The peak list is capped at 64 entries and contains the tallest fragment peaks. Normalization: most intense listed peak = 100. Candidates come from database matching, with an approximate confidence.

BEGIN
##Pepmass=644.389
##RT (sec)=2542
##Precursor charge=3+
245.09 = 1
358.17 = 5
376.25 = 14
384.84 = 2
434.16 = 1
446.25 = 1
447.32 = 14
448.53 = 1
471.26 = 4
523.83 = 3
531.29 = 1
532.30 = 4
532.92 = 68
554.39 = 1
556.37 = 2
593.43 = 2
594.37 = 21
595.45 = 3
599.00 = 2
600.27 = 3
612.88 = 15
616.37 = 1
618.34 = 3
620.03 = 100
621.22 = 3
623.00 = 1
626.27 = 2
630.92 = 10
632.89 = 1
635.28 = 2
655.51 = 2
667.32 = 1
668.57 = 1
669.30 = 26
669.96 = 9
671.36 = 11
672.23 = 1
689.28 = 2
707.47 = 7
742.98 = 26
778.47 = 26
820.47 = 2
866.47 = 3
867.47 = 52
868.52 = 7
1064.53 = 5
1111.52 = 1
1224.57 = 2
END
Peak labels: 376.25 is y1 | 447.32 is y2 | 594.37 is y3 | 707.47 is y4 | 1064.53 is y7 | 532.92 is y7^2 | 630.92 is y9^2 | 600.27 is b4 | 671.36 is b5 | 867.47 is b7 | 556.37 is b9^2 | 612.88 is b10^2 | 669.30 is b11^2 | 742.98 is b12^2 | 778.47 is b13^2 | 358.17 is y1-H2O | 523.83 is y7-H2O^2 | 595.45 is y3 isotope | 672.23 is b5 isotope | 868.52 is b7 isotope
Candidate: [TMT6plex]-EAGLAPVPM[Oxidation]IIFAK[TMT6plex]
Match confidence: 99%
Modified residues: a TMT 6/10/11-plex tag on the N-terminus, oxidation on M9 and a TMT 6/10/11-plex tag on K14 | Theoretical neutral mass: 1930.1367 Da | Bonds covered: 8 of 13 | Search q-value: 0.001 | Source protein: Uroporphyrinogen decarboxylase (UROD, P06132) | Residues: 250-263 | Order taken from the database: E1-L4, P6-V7, P8-M9

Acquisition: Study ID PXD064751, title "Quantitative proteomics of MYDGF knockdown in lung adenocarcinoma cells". Species: Homo sapiens. Proteolysis was carried out with trypsin. Which instrument and fragmentation? Orbitrap Fusion Lumos and CID. Fragment masses are of low resolution, good to about 0.5 m/z.